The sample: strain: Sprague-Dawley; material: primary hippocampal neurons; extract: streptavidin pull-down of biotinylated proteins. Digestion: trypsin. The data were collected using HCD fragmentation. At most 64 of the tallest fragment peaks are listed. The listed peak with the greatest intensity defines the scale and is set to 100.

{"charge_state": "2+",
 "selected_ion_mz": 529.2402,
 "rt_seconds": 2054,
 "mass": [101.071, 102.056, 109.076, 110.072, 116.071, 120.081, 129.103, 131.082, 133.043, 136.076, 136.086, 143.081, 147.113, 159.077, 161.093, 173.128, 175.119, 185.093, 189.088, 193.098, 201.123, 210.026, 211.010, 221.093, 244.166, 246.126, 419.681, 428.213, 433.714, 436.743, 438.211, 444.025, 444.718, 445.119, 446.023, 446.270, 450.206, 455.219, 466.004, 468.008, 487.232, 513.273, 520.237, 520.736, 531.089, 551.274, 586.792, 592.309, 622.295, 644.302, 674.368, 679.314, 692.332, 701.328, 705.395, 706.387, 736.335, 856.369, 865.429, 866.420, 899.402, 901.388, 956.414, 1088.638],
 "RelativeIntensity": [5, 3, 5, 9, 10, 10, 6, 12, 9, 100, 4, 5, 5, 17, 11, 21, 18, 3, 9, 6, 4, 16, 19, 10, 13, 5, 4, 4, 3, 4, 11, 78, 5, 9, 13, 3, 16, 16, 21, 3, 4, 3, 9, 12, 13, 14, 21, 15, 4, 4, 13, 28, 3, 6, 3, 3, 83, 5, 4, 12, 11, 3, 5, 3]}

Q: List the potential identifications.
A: TGYGGGFNER - near certain, 99%

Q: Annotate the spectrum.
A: 136.076: imm(Y), 736.335: y7, 679.314: y6, 175.119: y1, 159.077: b2, 450.206: y8^2, 131.082: a2, 899.402: y8, 120.081: imm(F), 520.237: parent-H2O^2, 956.414: y9, 622.295: y5, 102.056: imm(E)

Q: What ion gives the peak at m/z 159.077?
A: At m/z 159.077 the ion is b2, which denotes the first 2 residues (TG), charge 1+.

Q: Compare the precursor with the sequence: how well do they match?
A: The mass error is +3.2 ppm, as the calculated m/z is 529.2385.

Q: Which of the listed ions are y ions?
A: y1, y5, y6, y7, y8 and y9.